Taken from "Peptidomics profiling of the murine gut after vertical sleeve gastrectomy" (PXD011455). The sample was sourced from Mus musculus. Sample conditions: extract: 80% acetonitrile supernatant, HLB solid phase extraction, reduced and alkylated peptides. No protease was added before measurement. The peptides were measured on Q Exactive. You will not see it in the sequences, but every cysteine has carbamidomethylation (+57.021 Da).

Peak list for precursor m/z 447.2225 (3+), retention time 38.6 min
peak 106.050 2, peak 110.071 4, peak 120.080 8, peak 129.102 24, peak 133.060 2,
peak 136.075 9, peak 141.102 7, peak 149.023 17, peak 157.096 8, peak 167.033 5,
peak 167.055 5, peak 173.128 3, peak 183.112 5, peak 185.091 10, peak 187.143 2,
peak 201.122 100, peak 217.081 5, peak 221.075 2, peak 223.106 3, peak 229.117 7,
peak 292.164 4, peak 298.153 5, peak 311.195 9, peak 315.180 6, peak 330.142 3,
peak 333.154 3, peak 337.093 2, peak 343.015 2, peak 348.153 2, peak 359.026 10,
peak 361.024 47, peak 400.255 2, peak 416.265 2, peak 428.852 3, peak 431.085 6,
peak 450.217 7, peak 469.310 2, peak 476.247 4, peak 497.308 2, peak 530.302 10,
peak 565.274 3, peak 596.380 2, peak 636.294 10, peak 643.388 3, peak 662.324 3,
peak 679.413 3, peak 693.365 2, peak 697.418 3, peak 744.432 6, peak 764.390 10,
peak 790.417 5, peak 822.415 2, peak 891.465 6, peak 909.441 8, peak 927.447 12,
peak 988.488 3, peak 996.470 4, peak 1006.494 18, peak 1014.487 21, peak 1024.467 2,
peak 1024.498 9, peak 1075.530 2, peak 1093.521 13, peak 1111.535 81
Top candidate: DIPSYKWKTDS (confidence 99%)
Modified residues: none
Chemical formula: C61H90N14O20
Theoretical neutral mass: 1338.6456 Da
Bonds covered: 8 of 10
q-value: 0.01
Source protein: CUB and zona pellucida-like domain-containing protein 1 (Cuzd1, P70412)
Location: 523-533
Taxon: Mus musculus
Observed mass: 1338.646 Da
Annotation:
peak 106.050 2 = y1, peak 110.071 4 = n/a, peak 120.080 8 = n/a, peak 129.102 24 = n/a, peak 133.060 2 = n/a,
peak 136.075 9 = immonium Y, peak 141.102 7 = n/a, peak 149.023 17 = n/a, peak 157.096 8 = internal PS-CO, peak 167.033 5 = n/a,
peak 167.055 5 = n/a, peak 173.128 3 = n/a, peak 183.112 5 = n/a, peak 185.091 10 = internal PS, peak 187.143 2 = n/a,
peak 201.122 100 = a2, peak 217.081 5 = internal TD, peak 221.075 2 = y2, peak 223.106 3 = n/a, peak 229.117 7 = b2,
peak 292.164 4 = internal YK, peak 298.153 5 = n/a, peak 311.195 9 = n/a, peak 315.180 6 = internal KW, peak 330.142 3 = internal PSY-H2O,
peak 333.154 3 = n/a, peak 337.093 2 = n/a, peak 343.015 2 = n/a, peak 348.153 2 = internal PSY, peak 359.026 10 = n/a,
peak 361.024 47 = n/a, peak 400.255 2 = n/a, peak 416.265 2 = n/a, peak 428.852 3 = n/a, peak 431.085 6 = n/a,
peak 450.217 7 = y4, peak 469.310 2 = n/a, peak 476.247 4 = internal PSYK, peak 497.308 2 = n/a, peak 530.302 10 = n/a,
peak 565.274 3 = internal SYKW, peak 596.380 2 = n/a, peak 636.294 10 = y5, peak 643.388 3 = n/a, peak 662.324 3 = internal PSYKW,
peak 679.413 3 = n/a, peak 693.365 2 = n/a, peak 697.418 3 = n/a, peak 744.432 6 = n/a, peak 764.390 10 = y6,
peak 790.417 5 = internal PSYKWK, peak 822.415 2 = n/a, peak 891.465 6 = n/a, peak 909.441 8 = y7-H2O, peak 927.447 12 = y7,
peak 988.488 3 = n/a, peak 996.470 4 = y8-H2O, peak 1006.494 18 = n/a, peak 1014.487 21 = y8, peak 1024.467 2 = n/a,
peak 1024.498 9 = n/a, peak 1075.530 2 = n/a, peak 1093.521 13 = y9-H2O, peak 1111.535 81 = y9